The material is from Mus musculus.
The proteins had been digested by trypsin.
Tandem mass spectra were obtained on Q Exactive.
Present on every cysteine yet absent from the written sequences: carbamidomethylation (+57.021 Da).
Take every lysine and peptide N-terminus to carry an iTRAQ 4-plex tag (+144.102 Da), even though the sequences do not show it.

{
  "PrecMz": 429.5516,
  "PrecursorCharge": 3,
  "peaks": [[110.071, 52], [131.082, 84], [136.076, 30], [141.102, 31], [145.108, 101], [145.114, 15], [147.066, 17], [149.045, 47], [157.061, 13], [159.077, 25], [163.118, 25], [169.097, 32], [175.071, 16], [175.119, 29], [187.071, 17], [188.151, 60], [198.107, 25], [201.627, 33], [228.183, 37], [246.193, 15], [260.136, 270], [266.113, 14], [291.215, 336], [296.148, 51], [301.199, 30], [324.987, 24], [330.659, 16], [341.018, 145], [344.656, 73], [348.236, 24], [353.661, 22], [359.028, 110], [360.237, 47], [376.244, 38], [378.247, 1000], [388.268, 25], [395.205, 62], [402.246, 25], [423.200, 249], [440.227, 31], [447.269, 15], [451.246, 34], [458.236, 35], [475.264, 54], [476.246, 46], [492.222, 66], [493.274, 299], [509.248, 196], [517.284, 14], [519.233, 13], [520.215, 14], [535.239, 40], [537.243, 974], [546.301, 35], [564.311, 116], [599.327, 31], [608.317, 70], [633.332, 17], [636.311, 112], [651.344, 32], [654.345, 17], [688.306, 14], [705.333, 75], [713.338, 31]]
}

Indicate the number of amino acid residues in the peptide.
9 amino acid residues.

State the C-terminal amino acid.
Lysine [K].

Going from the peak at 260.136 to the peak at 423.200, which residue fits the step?
They sit 163.064 apart, and that matches tyrosine (Y) (residue mass 163.063).

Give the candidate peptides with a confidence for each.
DYNVSAN(deam)SK
How sure: confident
Lower-ranked matches: none

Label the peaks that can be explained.
y1 = 291.215; y2 = 378.247; y3 = 493.274; y4 = 564.311; y5 = 651.344; b1 = 260.136; b2 = 423.200; b3 = 537.243; b4 = 636.311; y2-H2O = 360.237; y3-H2O = 475.264; y3-NH3 = 476.246; y4-H2O = 546.301; y5-H2O = 633.332; b3-H2O = 519.233; b3-NH3 = 520.215; b5-H2O = 705.333; a2 = 395.205; a3 = 509.248; a4 = 608.317; internal-SA-CO = 131.082; internal-SA = 159.077; internal-AN(deam) = 187.071; immonium Y = 136.076; intact tag = 145.108

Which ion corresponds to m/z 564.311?
m/z 564.311: y4, the last 4 residues (ANSK), charge 1+.

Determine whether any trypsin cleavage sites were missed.
Count: 0.

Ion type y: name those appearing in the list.
y1, y2, y3, y4 and y5.

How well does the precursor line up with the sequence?
A theoretical m/z of 429.5537 puts the error at -5.0 ppm.